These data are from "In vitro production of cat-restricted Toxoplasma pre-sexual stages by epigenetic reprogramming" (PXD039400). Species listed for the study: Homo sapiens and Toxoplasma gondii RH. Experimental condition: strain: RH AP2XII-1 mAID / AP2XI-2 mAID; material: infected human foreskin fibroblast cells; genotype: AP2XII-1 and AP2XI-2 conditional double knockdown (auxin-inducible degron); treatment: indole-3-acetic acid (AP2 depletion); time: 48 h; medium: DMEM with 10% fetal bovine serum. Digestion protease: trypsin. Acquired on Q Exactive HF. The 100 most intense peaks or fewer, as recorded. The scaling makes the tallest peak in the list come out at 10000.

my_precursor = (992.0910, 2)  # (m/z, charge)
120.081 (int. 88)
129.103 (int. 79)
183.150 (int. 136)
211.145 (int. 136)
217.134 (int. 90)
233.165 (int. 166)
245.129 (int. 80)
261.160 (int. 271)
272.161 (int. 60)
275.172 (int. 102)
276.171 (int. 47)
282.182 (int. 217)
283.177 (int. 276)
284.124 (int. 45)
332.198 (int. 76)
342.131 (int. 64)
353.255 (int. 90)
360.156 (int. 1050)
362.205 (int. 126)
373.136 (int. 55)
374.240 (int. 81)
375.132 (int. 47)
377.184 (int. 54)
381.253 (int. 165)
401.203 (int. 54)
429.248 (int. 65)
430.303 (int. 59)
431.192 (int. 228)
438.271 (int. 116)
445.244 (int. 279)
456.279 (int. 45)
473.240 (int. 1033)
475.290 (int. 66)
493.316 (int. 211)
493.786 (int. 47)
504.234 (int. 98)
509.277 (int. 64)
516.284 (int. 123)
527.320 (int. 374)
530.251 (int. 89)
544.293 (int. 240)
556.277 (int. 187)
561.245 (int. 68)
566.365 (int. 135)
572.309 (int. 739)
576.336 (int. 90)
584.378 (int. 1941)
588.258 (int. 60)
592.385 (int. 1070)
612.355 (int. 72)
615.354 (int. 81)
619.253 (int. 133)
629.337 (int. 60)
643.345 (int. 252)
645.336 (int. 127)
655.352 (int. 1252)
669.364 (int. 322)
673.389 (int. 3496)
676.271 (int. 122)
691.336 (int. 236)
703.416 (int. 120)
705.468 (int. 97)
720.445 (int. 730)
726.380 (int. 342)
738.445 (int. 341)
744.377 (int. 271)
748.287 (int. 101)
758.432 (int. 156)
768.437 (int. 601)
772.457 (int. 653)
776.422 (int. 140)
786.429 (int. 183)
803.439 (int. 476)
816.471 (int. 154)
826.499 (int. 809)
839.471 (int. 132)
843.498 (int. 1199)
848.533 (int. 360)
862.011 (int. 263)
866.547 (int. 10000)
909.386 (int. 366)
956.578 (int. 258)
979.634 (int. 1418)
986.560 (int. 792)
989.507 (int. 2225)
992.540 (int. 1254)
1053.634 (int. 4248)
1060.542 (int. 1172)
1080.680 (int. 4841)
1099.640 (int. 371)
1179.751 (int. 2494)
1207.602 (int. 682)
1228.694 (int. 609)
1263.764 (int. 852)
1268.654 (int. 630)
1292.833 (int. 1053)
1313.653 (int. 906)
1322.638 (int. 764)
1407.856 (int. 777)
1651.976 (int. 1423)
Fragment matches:
275.172: y2 +QK
374.240: y3 +V
584.378: y5 +PL
866.547: y8 +PGK
979.634: y9 +I
1080.680: y10 +T
1179.751: y11 +V
1292.833: y12 +L
1407.856: y13 +D
1651.976: y15 +PF
826.499: y15²⁺
862.011: y16²⁺ +A
261.160: b2 +FL
332.198: b3 +A
429.248: b4 +P
129.103: y1-H2O
233.165: a2
183.150: int. IP-CO
211.145: int. IP
217.134: int. PF-CO
245.129: int. PF
282.182: int. LAP
283.177: int. PGK
360.156: int. PFD
431.192: int. APFD
438.271: int. PLVQ
473.240: int. PFDL
493.316: int. PGKPL
572.309: int. PFDLV
592.385: int. PGKPLV
120.081: immonium F
First choice: FLAPFDLVTIPGKPLVQK
Chance of being right: 0.99
Mods: none
Calculated monoisotopic mass: 1982.1605 Da
Precursor mass error: +3.5 ppm
Bonds covered: 12 of 17
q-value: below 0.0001
Precursor neutral mass: 1982.167 Da
Residues whose order the peaks leave open: F1-L2, P11-K13, P14-L15, Q17-K18